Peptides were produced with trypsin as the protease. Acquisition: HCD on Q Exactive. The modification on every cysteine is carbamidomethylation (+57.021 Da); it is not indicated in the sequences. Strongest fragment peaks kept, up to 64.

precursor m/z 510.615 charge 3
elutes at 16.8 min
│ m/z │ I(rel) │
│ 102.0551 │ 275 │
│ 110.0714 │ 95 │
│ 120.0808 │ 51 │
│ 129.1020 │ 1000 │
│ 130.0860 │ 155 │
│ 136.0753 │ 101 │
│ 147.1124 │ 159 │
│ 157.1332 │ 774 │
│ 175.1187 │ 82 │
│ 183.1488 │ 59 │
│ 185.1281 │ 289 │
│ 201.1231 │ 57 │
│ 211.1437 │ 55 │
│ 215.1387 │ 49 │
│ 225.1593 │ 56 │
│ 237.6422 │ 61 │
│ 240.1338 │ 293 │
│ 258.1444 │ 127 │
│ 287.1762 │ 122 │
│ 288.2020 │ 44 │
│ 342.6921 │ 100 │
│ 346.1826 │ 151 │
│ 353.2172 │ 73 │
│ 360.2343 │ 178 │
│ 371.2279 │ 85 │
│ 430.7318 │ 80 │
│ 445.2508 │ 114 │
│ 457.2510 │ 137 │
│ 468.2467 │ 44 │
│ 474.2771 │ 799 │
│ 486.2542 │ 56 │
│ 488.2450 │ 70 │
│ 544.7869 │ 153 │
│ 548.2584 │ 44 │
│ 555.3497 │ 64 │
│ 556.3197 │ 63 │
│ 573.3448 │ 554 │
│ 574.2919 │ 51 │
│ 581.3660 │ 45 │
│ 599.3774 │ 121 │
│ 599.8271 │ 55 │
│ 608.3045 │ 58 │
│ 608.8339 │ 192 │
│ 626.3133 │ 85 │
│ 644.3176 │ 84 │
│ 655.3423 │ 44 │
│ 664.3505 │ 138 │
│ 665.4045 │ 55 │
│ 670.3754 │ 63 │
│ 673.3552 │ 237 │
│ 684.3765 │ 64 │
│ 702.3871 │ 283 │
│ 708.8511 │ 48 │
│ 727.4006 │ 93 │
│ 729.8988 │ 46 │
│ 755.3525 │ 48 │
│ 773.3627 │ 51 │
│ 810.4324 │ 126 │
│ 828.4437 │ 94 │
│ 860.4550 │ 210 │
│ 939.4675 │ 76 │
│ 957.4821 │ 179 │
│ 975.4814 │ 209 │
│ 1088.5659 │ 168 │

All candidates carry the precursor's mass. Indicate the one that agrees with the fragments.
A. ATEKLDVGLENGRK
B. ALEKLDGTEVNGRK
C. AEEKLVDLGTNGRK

Candidate B, ALEKLDGTEVNGRK. How many b and y ions does each candidate match? 5 for A, 22 for B and 8 for C.

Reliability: confident, 99%
Fragment ions: {"imm(E)": 102.0551, "y1-H2O": 129.1020, "y1-NH3": 130.0860, "y1": 147.1124, "a2": 157.1332, "b2": 185.1281, "y4^2+": 237.6422, "EK-H2O internal": 240.1338, "EK internal": 258.1444, "y5^2+": 287.1762, "y6-H2O^2+": 342.6921, "LEK-H2O internal": 353.2172, "y3": 360.2343, "LEK internal": 371.2279, "y8^2+": 430.7318, "y4-NH3": 457.2510, "y4": 474.2771, "EKLD internal": 486.2542, "y9^2+": 488.2450, "y10^2+": 544.7869, "b5": 555.3497, "y5-NH3": 556.3197, "y5": 573.3448, "y11-H2O^2+": 599.8271, "y11^2+": 608.8339, "y12-H2O^2+": 664.3505, "b6": 670.3754, "y12^2+": 673.3552, "y6-H2O": 684.3765, "y6": 702.3871, "b7": 727.4006, "y13^2+": 729.8988, "b8-H2O": 810.4324, "b8": 828.4437, "y8": 860.4550, "b9-H2O": 939.4675, "b9": 957.4821, "y9": 975.4814, "y10": 1088.5659}